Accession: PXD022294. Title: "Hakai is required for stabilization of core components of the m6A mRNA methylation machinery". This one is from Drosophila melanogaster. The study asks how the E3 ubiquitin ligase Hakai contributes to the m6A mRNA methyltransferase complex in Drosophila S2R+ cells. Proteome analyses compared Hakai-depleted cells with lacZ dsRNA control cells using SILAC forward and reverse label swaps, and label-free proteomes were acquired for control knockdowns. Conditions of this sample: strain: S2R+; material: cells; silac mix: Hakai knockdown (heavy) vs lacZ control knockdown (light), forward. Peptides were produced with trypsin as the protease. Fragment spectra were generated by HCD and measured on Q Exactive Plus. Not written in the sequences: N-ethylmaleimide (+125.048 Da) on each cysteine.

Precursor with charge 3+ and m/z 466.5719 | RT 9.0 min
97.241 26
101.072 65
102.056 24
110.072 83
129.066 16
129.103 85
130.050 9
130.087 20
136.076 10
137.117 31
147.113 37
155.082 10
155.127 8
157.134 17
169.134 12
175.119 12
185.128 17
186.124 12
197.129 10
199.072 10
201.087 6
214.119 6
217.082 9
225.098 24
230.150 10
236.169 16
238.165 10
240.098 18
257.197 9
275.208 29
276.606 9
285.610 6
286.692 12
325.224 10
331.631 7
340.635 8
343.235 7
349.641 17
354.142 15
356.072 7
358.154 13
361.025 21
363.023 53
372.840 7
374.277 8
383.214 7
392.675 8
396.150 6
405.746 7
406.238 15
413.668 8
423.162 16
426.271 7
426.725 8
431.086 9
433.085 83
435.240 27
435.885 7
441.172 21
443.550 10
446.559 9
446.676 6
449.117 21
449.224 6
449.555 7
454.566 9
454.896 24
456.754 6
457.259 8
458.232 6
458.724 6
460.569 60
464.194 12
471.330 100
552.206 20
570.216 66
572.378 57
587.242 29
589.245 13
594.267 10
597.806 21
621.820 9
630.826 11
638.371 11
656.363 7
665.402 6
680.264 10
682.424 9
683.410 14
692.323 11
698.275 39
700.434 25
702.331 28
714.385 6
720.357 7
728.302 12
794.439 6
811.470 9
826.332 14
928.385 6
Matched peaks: 147.113 -> y1, 275.208 -> y2, 374.277 -> y3, 471.330 -> y4, 236.169 -> y4++, 572.378 -> y5, 286.692 -> y5++, 700.434 -> y6, 630.826 -> y11++, 225.098 -> b2, 354.142 -> b3, 441.172 -> b4, 570.216 -> b5, 285.610 -> b5++, 698.275 -> b6, 349.641 -> b6++, 826.332 -> b7, 413.668 -> b7++, 464.194 -> b8++, 129.103 -> y1-H2O, 130.087 -> y1-NH3, 257.197 -> y2-H2O, 682.424 -> y6-H2O, 683.410 -> y6-NH3, 811.470 -> y7-NH3, 405.746 -> y7-H2O++, 406.238 -> y7-NH3++, 621.820 -> y11-H2O++, 423.162 -> b4-H2O, 552.206 -> b5-H2O, 276.606 -> b5-H2O++, 680.264 -> b6-H2O, 340.635 -> b6-H2O++, 460.569 -> precursor-H2O+++, 169.134 -> int(PV-CO), 197.129 -> int(PV), 199.072 -> int(SE-H2O), 217.082 -> int(SE), 325.224 -> int(PVK), 426.271 -> int(TPVK), 101.072 -> immonium Q, 102.056 -> immonium E, 110.072 -> immonium H
Ranking:
1. HSESEQQTPVKK - firm
Formula: C58H96N18O22
Mass error: -0.6 ppm
Cleavages seen: 11 of 11
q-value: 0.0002
Observed mass: 1396.694 Da
Order not shown by the fragments: none